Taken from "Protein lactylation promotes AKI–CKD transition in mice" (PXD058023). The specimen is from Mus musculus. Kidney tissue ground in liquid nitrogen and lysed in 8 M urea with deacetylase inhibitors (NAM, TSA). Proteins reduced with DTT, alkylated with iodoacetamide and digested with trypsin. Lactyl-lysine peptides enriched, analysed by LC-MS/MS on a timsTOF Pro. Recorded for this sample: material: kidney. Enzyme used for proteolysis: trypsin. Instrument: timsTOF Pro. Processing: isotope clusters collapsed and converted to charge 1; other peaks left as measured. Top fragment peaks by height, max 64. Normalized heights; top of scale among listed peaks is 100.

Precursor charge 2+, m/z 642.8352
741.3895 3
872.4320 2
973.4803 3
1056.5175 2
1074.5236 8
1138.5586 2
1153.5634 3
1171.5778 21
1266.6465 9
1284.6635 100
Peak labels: 1284.6635 is prec, 1171.5778 is y9, 1074.5236 is y8, 973.4803 is y7, 741.3895 is y5, 1153.5634 is y9-H2O, 872.4320 is y6, 1056.5175 is y8-H2O, 1138.5586 is b9
Candidates:
1. LPTTMK[hydroxyisobutyryl]NHEK (85%)
2. something else (15%)
Modified residues: hydroxyisobutyrylation on K6; Calculated mass: 1283.6544 Da; Precursor mass error: +1.1 ppm; Matched intensity: 94%; Bond coverage: 6 of 9; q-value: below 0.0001; Protein: Broad substrate specificity ATP-binding cassette transporter ABCG2 (Abcg2, Q7TMS5)